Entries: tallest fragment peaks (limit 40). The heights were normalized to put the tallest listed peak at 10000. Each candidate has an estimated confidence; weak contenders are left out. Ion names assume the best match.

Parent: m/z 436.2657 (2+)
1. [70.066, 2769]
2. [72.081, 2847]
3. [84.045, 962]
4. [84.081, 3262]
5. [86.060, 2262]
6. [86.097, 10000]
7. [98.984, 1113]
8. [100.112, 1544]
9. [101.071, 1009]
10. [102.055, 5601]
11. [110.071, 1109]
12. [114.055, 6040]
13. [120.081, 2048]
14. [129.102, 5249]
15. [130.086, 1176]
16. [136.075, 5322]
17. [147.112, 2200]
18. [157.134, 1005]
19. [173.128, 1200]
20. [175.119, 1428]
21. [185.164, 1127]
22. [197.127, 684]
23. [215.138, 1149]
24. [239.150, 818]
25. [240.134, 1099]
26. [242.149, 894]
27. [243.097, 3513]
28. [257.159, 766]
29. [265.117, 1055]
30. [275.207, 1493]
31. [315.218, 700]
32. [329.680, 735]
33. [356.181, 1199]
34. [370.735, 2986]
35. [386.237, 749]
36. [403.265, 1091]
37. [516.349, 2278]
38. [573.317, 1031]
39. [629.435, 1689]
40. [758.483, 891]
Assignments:
  147.112 y1
  275.207 y2
  403.265 y3
  516.349 y4
  629.435 y5
  315.218 y5 2+
  114.055 b1
  243.097 b2
  356.181 b3
  129.102 y1-H2O
  130.086 y1-NH3
  386.237 y3-NH3
  370.735 y6-H2O 2+
  86.060 a1
  242.149 IQ internal
  257.159 QK internal
  84.045 Imm-E-H2O
  84.081 Imm-K-NH3
  86.097 Imm-L/I
  101.071 Imm-Q
  102.055 Imm-E
What it could be: {"[Acetyl]-AELIQKK": "firm"}
Monoisotopic mass: 870.5175 Da
Bond coverage: 6 of 6
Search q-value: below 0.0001
Measured neutral mass: 870.517 Da
Order taken from the database: none

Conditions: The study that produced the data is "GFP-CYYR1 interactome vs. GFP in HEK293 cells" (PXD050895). The sample was obtained from Homo sapiens. Sample details: strain: HEK293; material: cell lysate; extract: GFP-Trap affinity pull-down. Proteolytic enzyme: trypsin. Instrument: Q Exactive HF-X (fragmentation by HCD).